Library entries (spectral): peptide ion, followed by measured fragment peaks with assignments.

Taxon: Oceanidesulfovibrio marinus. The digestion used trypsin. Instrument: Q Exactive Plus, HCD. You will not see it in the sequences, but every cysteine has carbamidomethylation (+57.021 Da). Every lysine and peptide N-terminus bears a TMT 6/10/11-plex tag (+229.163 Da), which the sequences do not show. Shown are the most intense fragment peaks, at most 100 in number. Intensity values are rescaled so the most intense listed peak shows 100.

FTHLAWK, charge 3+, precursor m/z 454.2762
102.055  2
103.368  1
110.071  41 (imm. H)
111.055  3
112.087  8
113.443  6
113.448  5
113.568  3
114.103  2
115.087  4
116.071  6
117.088  1
120.081  12 (imm. F)
120.619  1
133.097  2
150.554  2
156.113  3
157.108  2
157.133  4
158.092  29
159.091  7 (imm. W)
173.150  2
175.119  100
175.128  2
175.156  2
176.159  2
178.333  2
183.598  1
184.097  1
185.128  4
188.159  2
192.425  1
199.050  2
222.362  1
230.170  33 (intact tag)
247.178  1
248.180  5
271.176  6
272.166  2
273.167  5 (y2-NH3²⁺)
281.680  2 (y2²⁺)
285.172  2
286.162  6
294.178  47
299.171  4 (b3-H2O²⁺)
301.659  5
305.160  6
307.674  2
308.175  49 (b3²⁺)
315.257  2
322.186  53 (int. HLA)
327.381  1
343.253  10
349.244  4 (a1)
350.719  6
352.699  4
364.718  12 (b4²⁺)
376.275  30 (y1)
377.238  13 (b1)
400.236  5 (b5²⁺)
401.285  11
425.254  2
430.249  2
434.260  4
444.779  3
456.338  10
460.275  5 (b2-H2O)
477.301  2
478.285  29 (b2)
506.280  27
515.302  2
530.328  4
543.332  5
557.386  5
561.354  2
562.354  40 (y2)
564.314  5
567.335  3
571.319  4
585.380  37
587.346  7 (a3)
589.311  2
591.371  6
597.332  2 (b3-H2O)
601.817  3
615.344  40 (b3)
619.364  46
633.335  3
633.391  42 (y3)
677.398  8
704.454  5
720.292  2
731.408  3
732.452  19
746.474  6 (y4)
748.434  26
749.435  26
752.442  20
799.461  2 (b5)
1036.560  2
Confidence: secure, 99%

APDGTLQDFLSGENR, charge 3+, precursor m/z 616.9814
101.071  18 (imm. Q)
102.055  6 (imm. E)
110.072  8
115.087  4
120.081  53 (imm. F)
136.075  7
143.081  6
143.118  5
158.092  4 (y1-NH3)
166.086  5
169.133  6
173.128  5
175.119  14 (y1)
198.087  18
199.071  30
200.103  6
201.123  7
216.098  28
220.234  8
226.082  4
226.118  9
227.066  8
230.170  25 (intact tag)
235.107  6
240.134  4
242.150  8
244.093  23
247.111  5
248.180  12
265.118  4
270.108  13 (int. PDG)
272.135  7 (y2-NH3)
277.199  67
287.134  15
289.161  18 (y2)
296.667  4
301.207  21 (b1)
309.191  7
313.178  7
315.258  4
323.171  6
325.725  48
327.176  10
329.116  10
340.149  4
343.254  17
345.194  5
357.177  9 (int. LQD)
358.172  7
369.720  8
374.251  14
376.275  24
382.765  21
383.718  8
392.229  9
420.223  30
424.284  4
428.343  5
438.281  32
456.338  100
460.779  4
473.799  28
475.225  22 (y4)
489.360  6
491.261  15
505.314  6
506.318  7
513.286  12 (b3)
523.343  10
524.246  5 (y9-H2O²⁺)
534.306  4
553.390  11
562.257  54 (y5)
562.299  8
570.307  10 (b4)
589.826  8
592.329  15
596.321  4
627.325  5
643.361  9 (a5)
652.388  12
653.343  26 (b5-H2O)
671.356  56 (b5)
675.341  30 (y6)
729.442  6
730.446  7
777.385  5
784.439  23 (b6)
788.450  11
822.409  18 (y7)
875.556  7
887.518  7
937.436  23 (y8)
946.594  4
1017.632  4
1027.525  16 (b8)
1048.465  6 (y9-NH3)
1065.494  9 (y9)
1076.621  5
1078.634  4
Confidence: secure, 99%

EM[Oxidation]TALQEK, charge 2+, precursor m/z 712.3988
110.072  1
175.119  1
178.053  2
210.025  1
220.517  2
230.170  7 (intact tag)
248.180  2
331.217  3 (a1)
359.212  4 (b1)
376.275  5 (y1)
505.317  2 (y2)
584.305  1
614.334  1 (b4-CH4SO)
633.376  2 (y3)
637.379  2
658.385  1
671.390  1
678.335  1 (b4)
679.832  1
679.896  7
680.397  100 (precursor-CH4SO²⁺)
680.448  1
703.390  1 (precursor-H2O²⁺)
703.890  1 (precursor-H2O²⁺ 13C)
704.884  3
746.462  2 (y4)
817.499  2 (y5)
918.541  1 (y6)
926.512  1
1001.589  1
1048.516  1 (b7)
1201.659  2
1202.660  2
1203.661  2
1204.672  2
1265.667  2
1267.670  1
1268.671  1
Confidence: secure, 99%

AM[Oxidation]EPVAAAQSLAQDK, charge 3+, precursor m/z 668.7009
101.071  12 (imm. Q)
110.071  13
115.087  4
120.081  9
133.061  4
136.075  13
141.066  6
143.081  11
159.091  21
167.055  4
169.097  4
169.133  5
173.128  6
175.119  15
181.060  4
196.108  5
198.087  20
199.071  5
200.103  18
201.123  5
214.118  5 (int. AAA)
216.098  10
224.103  9
225.042  4
230.170  37 (intact tag)
239.095  4
242.113  8
244.108  6
248.180  15
252.098  4
255.108  10
269.124  16 (int. AQS-H2O)
271.139  5 (int. AAQ)
274.187  7
277.176  5
281.124  30
287.134  6 (int. AQS)
299.134  34
301.179  4 (y3-H2O²⁺)
301.206  5 (b1)
337.188  4 (y4-NH3²⁺)
337.672  15
340.160  5
342.177  4 (int. AAAQ)
343.254  5
355.068  7
357.067  5
359.028  19
361.025  17
364.203  5
373.208  22
376.275  100 (y1)
378.200  5
385.256  6
387.206  28
422.724  71
431.086  5
439.208  6
447.312  34
457.218  14
458.244  47
475.343  6
485.213  10
485.326  5
491.302  43 (y2)
493.761  16
524.224  6
542.235  24
553.345  18
574.414  4
577.285  17 (b3)
592.301  22
594.380  39
598.412  8
601.308  15
602.337  8 (y3-NH3)
613.270  7
619.360  56 (y3)
648.015  5
673.370  5 (y4-NH3)
690.397  69 (y4)
721.387  9
723.423  26
763.433  5
773.405  23 (b5)
780.445  4 (b6-CH4SO)
794.460  17
803.480  16 (y5)
844.442  29 (b6)
851.481  55 (b7-CH4SO)
890.513  18 (y6)
915.479  26 (b7)
922.523  4 (b8-CH4SO)
986.516  23 (b8)
1018.573  5 (y7)
1037.562  5
1178.653  4
1179.632  4
1181.656  4
1183.593  5 (b10-H2O)
Confidence: secure, 99%